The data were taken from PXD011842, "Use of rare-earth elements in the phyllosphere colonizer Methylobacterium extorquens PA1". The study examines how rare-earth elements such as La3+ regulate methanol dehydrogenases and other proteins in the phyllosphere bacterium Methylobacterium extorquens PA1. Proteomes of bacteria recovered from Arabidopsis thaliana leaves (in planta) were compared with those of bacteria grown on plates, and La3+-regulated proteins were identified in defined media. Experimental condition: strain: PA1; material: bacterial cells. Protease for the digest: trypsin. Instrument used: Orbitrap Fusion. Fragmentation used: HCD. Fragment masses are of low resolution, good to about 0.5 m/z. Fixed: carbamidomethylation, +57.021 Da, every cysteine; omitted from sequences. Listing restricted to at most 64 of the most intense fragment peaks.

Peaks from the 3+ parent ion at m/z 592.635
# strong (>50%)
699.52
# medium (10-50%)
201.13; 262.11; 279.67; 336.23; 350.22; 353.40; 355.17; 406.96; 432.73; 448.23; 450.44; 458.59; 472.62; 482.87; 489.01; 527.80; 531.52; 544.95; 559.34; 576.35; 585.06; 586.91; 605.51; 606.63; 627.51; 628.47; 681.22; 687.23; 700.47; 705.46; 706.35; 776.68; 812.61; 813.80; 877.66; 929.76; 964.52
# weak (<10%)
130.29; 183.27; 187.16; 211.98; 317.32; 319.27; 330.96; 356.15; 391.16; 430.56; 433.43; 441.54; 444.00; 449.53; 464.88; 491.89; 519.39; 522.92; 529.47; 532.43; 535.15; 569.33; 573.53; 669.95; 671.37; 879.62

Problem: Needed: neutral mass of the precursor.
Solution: First m/z − 1.00728, then × 3: 1774.883 Da.

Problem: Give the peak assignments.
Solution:
262.11,y2 +SR
391.16,y3 +E
448.23,y4 +G
576.35,y5 +Q
705.46,y6 +E
353.40,y6^2
776.68,y7 +A
877.66,y8 +T
964.52,y9 +S
482.87,y9^2
628.47,b6
699.52,b7 +A
812.61,b8 +L
406.96,b8^2
450.44,b9^2 +S
187.16,y3-H2O^2
441.54,b9-H2O^2
529.47,a5
559.34,y5-NH3 or y16^3
586.91,precursor-H2O^3
700.47,b7 iso1
706.35,y6 iso1

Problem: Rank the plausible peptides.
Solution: TRAEVAALSTAEQGESR
Chance of being right: 0.99
Other possibilities: none found

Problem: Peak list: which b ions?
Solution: b6, b7, b8 and b9.

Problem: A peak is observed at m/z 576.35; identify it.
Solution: The peak at m/z 576.35 is y5: the last 5 residues (QGESR), charge 1+.

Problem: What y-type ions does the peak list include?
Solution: y2, y3, y4, y5, y6, y7, y8 and y9.

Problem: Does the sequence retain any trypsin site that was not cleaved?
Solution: Total missed: 1 (after R2).